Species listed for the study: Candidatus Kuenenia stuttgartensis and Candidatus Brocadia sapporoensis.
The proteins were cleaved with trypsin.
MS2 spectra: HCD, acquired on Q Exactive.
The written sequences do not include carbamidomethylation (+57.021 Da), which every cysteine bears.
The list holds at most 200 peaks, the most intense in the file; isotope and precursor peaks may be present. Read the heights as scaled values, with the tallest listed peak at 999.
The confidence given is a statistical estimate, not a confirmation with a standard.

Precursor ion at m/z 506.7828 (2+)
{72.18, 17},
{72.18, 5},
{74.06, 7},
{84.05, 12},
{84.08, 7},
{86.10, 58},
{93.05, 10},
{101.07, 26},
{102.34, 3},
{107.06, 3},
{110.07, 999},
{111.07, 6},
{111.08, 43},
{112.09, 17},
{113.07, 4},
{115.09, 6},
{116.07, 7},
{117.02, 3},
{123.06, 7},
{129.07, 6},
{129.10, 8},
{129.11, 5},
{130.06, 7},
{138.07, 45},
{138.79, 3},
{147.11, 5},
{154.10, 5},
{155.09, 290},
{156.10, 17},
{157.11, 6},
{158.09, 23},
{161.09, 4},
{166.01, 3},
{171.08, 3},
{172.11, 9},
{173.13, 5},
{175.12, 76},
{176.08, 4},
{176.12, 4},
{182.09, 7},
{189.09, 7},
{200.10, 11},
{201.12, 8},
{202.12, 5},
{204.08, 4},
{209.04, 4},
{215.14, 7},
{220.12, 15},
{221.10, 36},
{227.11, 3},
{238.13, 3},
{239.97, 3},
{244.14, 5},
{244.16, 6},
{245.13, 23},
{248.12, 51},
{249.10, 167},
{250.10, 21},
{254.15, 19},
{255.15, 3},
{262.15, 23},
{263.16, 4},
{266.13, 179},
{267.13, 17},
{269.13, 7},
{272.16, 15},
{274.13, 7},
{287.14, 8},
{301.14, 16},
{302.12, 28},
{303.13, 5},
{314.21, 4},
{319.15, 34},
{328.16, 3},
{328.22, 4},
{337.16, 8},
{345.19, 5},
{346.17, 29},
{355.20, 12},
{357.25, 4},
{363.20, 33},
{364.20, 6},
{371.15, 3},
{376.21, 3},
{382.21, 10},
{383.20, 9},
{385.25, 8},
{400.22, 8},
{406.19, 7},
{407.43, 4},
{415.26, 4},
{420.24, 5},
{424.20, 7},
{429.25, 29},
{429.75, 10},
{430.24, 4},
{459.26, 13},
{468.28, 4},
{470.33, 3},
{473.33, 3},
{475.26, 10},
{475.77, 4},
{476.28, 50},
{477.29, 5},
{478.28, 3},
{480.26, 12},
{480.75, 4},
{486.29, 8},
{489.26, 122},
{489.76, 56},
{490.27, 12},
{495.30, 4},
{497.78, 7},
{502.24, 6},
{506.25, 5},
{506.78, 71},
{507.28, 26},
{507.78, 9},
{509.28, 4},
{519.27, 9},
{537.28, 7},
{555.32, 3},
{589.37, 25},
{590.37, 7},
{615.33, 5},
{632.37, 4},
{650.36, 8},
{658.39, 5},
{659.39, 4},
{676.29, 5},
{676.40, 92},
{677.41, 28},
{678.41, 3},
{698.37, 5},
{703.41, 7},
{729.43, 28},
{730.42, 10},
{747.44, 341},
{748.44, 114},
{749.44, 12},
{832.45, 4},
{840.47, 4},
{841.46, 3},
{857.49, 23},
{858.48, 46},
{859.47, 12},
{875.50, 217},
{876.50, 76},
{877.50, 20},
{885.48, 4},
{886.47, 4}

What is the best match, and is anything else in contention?
HQASLLTSR
ID confidence: confident, 99%
Next best: n/a

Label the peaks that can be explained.
y1+ (175.12), y2+ (262.15), y3+ (363.20), y4+ (476.28), y5+ (589.37), y6+ (676.40), y7+ (747.44), y8+ (875.50), b2+ (266.13), b3+ (337.16), b4+ (424.20), b5+ (537.28), b6+ (650.36), b7++ (376.21), y1-H2O+ (157.11), y1-NH3+ (158.09), y2-H2O+ (244.14), y2-NH3+ (245.13), y3-H2O+ (345.19), y3-NH3+ (346.17), y4-NH3+ (459.26), y6-H2O+ (658.39), y7-H2O+ (729.43), y8-H2O+ (857.49), y8-NH3+ (858.48), y8-H2O++ (429.25), b2-H2O+ (248.12), b2-NH3+ (249.10), b3-H2O+ (319.15), b4-H2O+ (406.19), b5-H2O+ (519.27), a2+ (238.13), a5+ (509.28), parent-H2O++ (497.78), parent++ (506.78), int(TS-CO) (161.09), int(TS-H2O) (171.08), int(QA-CO) (172.11), int(SL-CO) (173.13), int(TS) (189.09), int(QA) (200.10), int(SL) (201.12), int(LT) (215.14), int(ASL-H2O) (254.15), int(QAS-H2O) (269.13), int(ASL) (272.16), int(QAS) (287.14), int(SLL) (314.21), int(LLT) (328.22), int(ASLL) (385.25), int(QASL) (400.22), int(SLLT) (415.26), imm T (74.06), imm Q-NH3 (84.05), imm L/I (86.10), imm Q (101.07), imm H (110.07), imm R-NH3 (112.09), imm R (129.11), imm H isotope (111.08), y1+ isotope (176.12), b2-NH3+ isotope (250.10), int(ASL-H2O) isotope (255.15), y2+ isotope (263.16), b2+ isotope (267.13), y3+ isotope (364.20), y8-H2O++ isotope (429.75), y4+ isotope (477.29), parent++ isotope (507.28), parent++ 2nd isotope (507.78), y5+ isotope (590.37), y6-H2O+ isotope (659.39), y6+ isotope (677.41), y6+ 2nd isotope (678.41), y7+ isotope (748.44), y7+ 2nd isotope (749.44), y8+ isotope (876.50), y8+ 2nd isotope (877.50)

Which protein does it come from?
YfdX protein (KsCSTR_24880, A0A2C9CLM3, Kuenenia stuttgartiensis), residues 77 to 85 (shared; other genes: 1).

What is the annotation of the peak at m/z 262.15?
The signal at m/z 262.15 corresponds to y2+, namely the last 2 residues (SR), charge 1+.

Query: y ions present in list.
y1, y2, y3, y4, y5, y6, y7 and y8.